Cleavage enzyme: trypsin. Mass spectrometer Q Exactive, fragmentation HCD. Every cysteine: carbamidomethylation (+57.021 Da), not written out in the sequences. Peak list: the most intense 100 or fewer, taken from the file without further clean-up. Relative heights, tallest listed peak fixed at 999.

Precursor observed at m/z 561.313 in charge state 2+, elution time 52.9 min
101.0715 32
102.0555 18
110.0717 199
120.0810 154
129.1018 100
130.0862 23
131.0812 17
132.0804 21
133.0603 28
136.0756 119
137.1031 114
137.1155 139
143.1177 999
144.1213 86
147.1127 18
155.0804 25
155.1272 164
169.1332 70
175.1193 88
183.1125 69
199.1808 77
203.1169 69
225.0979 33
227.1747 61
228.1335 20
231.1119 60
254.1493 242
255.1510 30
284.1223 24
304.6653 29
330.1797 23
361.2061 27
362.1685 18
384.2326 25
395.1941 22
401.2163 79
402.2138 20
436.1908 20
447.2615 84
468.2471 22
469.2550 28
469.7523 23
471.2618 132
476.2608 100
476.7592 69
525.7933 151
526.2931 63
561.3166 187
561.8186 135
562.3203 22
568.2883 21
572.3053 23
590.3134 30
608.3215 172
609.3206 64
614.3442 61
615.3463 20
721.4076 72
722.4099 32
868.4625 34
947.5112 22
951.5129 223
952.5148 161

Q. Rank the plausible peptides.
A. RNISHIPER, fairly high

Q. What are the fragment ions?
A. 102.0555 immonium E, 110.0717 immonium H, 175.1193 y1, 304.6653 b5 2+, 361.2061 b6 2+, 384.2326 b3, 401.2163 y3, 471.2618 b4, 590.3134 b5-H2O, 608.3215 b5, 609.3206 b5 iso1, 721.4076 b6, 722.4099 b6 iso1, 947.5112 b8

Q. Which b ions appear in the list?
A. b3, b4, b5, b6 and b8.